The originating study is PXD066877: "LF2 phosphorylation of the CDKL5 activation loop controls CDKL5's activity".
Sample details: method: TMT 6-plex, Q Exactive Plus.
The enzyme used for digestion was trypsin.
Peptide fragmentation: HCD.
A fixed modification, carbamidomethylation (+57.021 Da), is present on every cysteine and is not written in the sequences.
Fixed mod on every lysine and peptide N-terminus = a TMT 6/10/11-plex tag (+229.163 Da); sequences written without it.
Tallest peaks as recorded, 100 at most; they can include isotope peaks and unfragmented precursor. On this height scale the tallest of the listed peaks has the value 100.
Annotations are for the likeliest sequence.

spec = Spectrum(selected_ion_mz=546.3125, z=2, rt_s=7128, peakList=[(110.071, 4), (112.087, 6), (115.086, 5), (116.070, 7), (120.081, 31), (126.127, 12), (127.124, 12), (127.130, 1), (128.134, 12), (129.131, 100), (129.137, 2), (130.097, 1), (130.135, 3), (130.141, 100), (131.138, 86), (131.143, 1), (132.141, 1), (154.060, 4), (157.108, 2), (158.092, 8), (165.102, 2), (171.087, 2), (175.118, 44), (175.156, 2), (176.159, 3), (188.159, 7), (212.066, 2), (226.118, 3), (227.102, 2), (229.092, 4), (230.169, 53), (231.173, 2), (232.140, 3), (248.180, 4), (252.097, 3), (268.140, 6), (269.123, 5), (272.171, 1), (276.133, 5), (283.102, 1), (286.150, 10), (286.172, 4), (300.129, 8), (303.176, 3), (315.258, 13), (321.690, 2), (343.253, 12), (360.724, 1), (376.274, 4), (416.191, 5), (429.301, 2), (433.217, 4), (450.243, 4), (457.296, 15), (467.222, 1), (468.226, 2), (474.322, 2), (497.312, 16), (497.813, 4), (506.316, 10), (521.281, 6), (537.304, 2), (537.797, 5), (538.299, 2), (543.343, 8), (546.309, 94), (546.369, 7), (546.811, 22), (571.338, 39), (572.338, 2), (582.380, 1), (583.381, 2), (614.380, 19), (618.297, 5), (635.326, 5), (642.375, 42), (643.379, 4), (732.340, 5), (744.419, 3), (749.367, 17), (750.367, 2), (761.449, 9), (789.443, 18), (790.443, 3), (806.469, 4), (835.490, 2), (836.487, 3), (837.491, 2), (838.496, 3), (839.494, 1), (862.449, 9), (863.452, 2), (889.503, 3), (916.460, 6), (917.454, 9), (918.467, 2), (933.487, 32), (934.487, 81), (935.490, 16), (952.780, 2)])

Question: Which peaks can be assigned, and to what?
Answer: 175.118: y1, 303.176: y2, 450.243: y3, 521.281: y4, 635.326: y5, 749.367: y6, 343.253: b1, 457.296: b2, 571.338: b3, 642.375: b4, 789.443: b5, 157.108: y1-H2O, 158.092: y1-NH3, 286.150: y2-NH3, 433.217: y3-NH3, 618.297: y5-NH3, 732.340: y6-NH3, 315.258: a1, 429.301: a2, 543.343: a3, 614.380: a4, 761.449: a5, 537.304: precursor-H2O++, 537.797: precursor-NH3++, 546.309: precursor++, 229.092: int NN, 276.133: int FQ, 300.129: int NNA, 112.087: Imm-R-NH3, 120.081: Imm-F, 230.169: tag ion, 126.127: reporter ion, 127.124: reporter ion, 127.130: reporter ion, 128.134: reporter ion, 129.131: reporter ion, 129.137: reporter ion, 130.135: reporter ion, 130.141: reporter ion, 131.138: reporter ion, 131.143: reporter ion, 132.141: reporter ion isotope, 231.173: tag ion isotope, 538.299: precursor-NH3++ isotope, 546.811: precursor++ isotope, 572.338: b3 isotope, 643.379: b4 isotope, 750.367: y6 isotope, 790.443: b5 isotope

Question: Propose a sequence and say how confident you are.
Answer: INNAFQR [high]

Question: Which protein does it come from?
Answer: isocitrate lyase (CHLRE_06g282800v5, A8J244), residues 112 to 118; number of other genes with the same peptide: 1.

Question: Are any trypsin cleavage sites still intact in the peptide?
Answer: No missed cleavages.

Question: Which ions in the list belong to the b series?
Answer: b1, b2, b3, b4 and b5.

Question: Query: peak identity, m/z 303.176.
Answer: m/z 303.176 is labelled y2, which refers to the last 2 residues (QR), charge 1+.